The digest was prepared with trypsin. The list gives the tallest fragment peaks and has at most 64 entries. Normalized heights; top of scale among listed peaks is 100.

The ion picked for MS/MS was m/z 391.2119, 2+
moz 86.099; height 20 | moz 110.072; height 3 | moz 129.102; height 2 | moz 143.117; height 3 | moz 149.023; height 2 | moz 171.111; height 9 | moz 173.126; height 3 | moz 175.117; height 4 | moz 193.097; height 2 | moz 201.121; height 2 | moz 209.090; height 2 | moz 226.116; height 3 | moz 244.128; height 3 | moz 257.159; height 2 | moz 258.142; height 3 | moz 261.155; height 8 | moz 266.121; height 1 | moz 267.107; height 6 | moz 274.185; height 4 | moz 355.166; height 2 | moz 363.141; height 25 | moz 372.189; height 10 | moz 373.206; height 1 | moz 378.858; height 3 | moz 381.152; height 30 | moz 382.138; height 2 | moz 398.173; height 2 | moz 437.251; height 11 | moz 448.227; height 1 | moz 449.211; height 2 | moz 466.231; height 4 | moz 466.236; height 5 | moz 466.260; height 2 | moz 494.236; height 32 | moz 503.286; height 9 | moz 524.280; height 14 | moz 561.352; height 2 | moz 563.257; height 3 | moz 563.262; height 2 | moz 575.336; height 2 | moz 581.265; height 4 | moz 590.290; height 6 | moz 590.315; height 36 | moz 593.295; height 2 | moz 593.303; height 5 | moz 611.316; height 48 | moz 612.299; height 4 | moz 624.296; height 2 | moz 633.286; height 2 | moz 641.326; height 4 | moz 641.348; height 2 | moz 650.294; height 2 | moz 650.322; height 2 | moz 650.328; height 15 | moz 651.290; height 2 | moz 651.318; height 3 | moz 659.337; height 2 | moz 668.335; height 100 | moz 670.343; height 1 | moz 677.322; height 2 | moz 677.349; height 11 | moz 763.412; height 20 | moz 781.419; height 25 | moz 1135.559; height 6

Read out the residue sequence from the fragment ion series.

The 2+ precursor at m/z 391.2119 corresponds to a neutral mass of 780.409 Da.

Here is the y series, read from the C-terminus and starting from water plus a proton (19.018):
y1 175.117: +156.099 = R
y2 274.185: +99.068 = V
y3 437.251: +163.066 = Y
y4 524.280: +87.029 = S
y5 611.316: +87.036 = S
y6 668.335: +57.019 = G
Final y -> MH+: 113.08 = L/I

b series read N-terminus first; origin at a proton (1.007):
b2 171.111: +170.104 = a gap that may be A + V, or G + L/I (this step gives no order)
b3 258.142: +87.031 = S

LGSSYVR, calculated mass 780.413 Da, is the peptide that was matched. Note that the steps do not separate L from I.

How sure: 0.99
Peaks accounted for: 86.10 L/I immonium, 143.12 a2, 171.11 b2, 175.12 y1, 257.16 y2-NH3, 258.14 b3, 274.19 y2, 437.25 y3, 524.28 y4, 593.30 y5-H2O, 611.32 y5, 650.33 y6-H2O, 651.32 y6-NH3, 668.34 y6, 781.42 p